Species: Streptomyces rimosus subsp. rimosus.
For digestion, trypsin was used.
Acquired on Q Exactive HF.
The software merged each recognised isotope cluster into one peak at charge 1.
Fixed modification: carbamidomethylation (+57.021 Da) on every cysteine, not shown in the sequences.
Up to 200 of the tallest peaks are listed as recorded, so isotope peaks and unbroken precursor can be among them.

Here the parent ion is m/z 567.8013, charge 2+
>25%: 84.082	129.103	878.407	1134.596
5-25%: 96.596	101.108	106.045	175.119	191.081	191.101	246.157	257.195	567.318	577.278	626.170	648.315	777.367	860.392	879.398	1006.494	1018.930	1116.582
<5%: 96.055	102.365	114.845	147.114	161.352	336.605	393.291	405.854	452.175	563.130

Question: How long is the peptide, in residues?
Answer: It contains 10 residues.

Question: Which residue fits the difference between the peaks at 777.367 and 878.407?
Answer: The gap comes to 101.040. The residue that fits is threonine (T), residue mass 101.048.

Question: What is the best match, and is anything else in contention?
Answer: KKTEAMAEAR
Reliability: 0.99
Other contenders: nothing close

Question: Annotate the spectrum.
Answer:
| m/z | ion |
|---|---|
| 84.08 | Imm-K-NH3 |
| 101.11 | a1 |
| 175.12 | y1 |
| 246.16 | y2 |
| 257.20 | b2 |
| 577.28 | y5 |
| 648.32 | y6 |
| 777.37 | y7 |
| 860.39 | y8-H2O |
| 878.41 | y8 |
| 1006.49 | y9 |
| 1134.60 | parent |

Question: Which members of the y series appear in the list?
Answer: y1, y2, y5, y6, y7, y8 and y9.

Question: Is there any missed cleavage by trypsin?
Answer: 2: after K1 and K2.

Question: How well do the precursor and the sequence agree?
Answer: Theory gives m/z 567.8004; the error is then +1.5 ppm.

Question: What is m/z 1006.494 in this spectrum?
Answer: The peak at m/z 1006.494 is assigned to y9, which represents the last 9 residues (KTEAMAEAR), charge 1+.